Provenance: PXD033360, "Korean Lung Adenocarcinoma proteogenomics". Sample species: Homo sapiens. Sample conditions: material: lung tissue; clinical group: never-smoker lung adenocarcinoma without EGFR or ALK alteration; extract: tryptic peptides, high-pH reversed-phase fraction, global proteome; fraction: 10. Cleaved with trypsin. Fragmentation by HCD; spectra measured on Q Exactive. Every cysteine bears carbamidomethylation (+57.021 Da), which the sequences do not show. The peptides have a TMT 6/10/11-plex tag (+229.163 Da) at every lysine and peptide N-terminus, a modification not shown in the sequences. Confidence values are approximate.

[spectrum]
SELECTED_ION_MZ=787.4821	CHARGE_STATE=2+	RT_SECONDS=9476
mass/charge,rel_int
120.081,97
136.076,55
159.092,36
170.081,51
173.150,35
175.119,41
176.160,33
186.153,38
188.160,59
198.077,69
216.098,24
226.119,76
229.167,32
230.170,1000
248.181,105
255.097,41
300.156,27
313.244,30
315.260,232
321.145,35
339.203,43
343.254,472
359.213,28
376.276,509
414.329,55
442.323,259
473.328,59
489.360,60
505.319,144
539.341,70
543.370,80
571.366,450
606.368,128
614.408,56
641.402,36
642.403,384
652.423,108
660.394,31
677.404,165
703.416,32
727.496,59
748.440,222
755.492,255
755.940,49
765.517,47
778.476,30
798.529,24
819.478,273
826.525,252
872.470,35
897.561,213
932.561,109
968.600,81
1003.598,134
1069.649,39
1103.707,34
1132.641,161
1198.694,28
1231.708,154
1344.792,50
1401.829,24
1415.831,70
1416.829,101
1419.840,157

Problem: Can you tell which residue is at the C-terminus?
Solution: K (lysine).

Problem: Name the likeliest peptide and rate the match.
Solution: LVEALAAATEK [very strong, 99%]

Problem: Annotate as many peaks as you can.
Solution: 230.170 = cleaved tag, 300.156 = internal-VEA, 315.260 = a1, 343.254 = b1, 376.276 = y1, 414.329 = a2, 442.323 = b2, 505.319 = y2, 543.370 = a3, 571.366 = b3, 606.368 = y3, 614.408 = a4, 642.403 = b4, 677.404 = y4, 727.496 = a5, 748.440 = y5, 755.492 = b5, 778.476 = p-H2O²⁺, 798.529 = a6, 819.478 = y6, 826.525 = b6, 897.561 = b7, 932.561 = y7, 968.600 = b8, 1003.598 = y8, 1069.649 = b9, 1132.641 = y9, 1198.694 = b10, 1231.708 = y10

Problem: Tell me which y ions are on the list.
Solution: y1, y2, y3, y4, y5, y6, y7, y8, y9 and y10.

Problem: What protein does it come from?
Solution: Tudor-interacting repair regulator protein (NUDT16L1, Q9BRJ7), residues 188 to 198.